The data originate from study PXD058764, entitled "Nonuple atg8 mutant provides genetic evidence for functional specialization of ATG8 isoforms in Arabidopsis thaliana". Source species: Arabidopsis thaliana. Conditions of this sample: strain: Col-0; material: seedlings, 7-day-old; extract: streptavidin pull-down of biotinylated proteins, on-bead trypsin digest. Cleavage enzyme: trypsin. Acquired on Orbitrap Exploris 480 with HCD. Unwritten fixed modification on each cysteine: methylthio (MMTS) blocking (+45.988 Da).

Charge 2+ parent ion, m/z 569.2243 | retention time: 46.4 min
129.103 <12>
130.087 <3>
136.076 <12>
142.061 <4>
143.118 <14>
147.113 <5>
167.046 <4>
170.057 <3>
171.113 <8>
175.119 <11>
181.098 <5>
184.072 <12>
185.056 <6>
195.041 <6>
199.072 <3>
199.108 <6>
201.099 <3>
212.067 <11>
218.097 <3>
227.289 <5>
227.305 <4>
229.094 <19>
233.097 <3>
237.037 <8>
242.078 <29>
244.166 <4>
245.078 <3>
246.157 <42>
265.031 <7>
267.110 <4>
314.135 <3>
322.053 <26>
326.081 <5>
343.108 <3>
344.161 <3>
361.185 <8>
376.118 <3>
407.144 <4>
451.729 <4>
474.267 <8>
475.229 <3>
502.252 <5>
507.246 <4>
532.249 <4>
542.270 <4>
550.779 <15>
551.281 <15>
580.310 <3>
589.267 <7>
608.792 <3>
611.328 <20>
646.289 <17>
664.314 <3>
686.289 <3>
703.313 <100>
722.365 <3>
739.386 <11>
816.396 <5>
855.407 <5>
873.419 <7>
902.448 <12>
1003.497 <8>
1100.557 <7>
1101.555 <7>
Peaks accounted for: 175.119 is y1, 229.094 is int(GGGG), 237.037 is a2, 265.031 is b2, 322.053 is b3, 344.161 is y3-NH3, 361.185 is y3, 475.229 is y5, 532.249 is y6, 589.267 is y7, 646.289 is y8, 686.289 is y9-NH3, 703.313 is y9, 816.396 is y10, 855.407 is y11-H2O, 873.419 is y11
Suggested sequence: DCGIGGGGGGGER [0.99]
Chemical formula: C41H68N16O18S2; Mass error: +0.1 ppm; Share of listed intensity explained: 39%; Bonds covered: 9 of 12; Precursor neutral mass: 1136.434 Da; Order taken from the database: D1-C2, G11-E12